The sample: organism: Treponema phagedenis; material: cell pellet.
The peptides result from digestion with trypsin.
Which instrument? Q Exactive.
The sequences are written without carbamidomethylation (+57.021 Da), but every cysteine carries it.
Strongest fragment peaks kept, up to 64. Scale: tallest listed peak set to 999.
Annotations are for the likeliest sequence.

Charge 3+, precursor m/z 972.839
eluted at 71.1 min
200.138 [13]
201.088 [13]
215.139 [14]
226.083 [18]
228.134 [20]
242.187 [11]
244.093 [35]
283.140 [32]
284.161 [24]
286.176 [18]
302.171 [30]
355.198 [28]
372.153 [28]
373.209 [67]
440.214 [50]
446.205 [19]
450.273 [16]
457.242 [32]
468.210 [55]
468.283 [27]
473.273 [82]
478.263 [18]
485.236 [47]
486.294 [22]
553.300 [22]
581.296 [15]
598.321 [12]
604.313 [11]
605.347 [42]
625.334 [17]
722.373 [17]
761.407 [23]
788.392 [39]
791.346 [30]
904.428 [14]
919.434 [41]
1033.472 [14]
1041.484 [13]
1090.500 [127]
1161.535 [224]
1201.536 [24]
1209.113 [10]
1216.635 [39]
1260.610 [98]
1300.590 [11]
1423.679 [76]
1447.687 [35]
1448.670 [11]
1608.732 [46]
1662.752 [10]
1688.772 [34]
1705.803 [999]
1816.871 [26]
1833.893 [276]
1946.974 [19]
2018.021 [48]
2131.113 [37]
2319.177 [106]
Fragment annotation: y4 at 478.263 | y5 at 625.334 | y6 at 788.392 | y7 at 919.434 | y8 at 1033.472 | y9 at 1090.500 | y10 at 1161.535 | y11 at 1260.610 | y12 at 1423.679 | y14 at 1608.732 | y15 at 1705.803 | y16 at 1833.893 | y17 at 1946.974 | y18 at 2018.021 | y19 at 2131.113 | y21 at 2319.177 | y22^2 at 1216.635 | b4 at 372.153 | b5 at 485.236 | b6 at 598.321 | y15-NH3 at 1688.772 | y16-NH3 at 1816.871 | b5-NH3 at 468.210 | b6-NH3 at 581.296 | a5 at 457.242 | int NI-CO at 200.138 | int AE at 201.088 | int TI at 215.139 | int EN-H2O at 226.083 | int NI at 228.134 | int IK at 242.187 | int EN at 244.093 | int PGQ at 283.140 | int LST-H2O at 284.161 | int TIA at 286.176 | int LST at 302.171 | int STIA at 373.209 | int PGQY at 446.205
Candidate: GAENILSTIAIKPGQYVAGNMYFTTTR, 0.99
Share of listed intensity explained: 85% | Backbone bonds with an ion: 18 of 26 | Protein match: Tyrosine phenol-lyase (tpl, A0A0B7GY79) | Neutral mass: 2915.495 Da | Order taken from the database: G1-N4, S7-T8, G14-Q15, T24-R27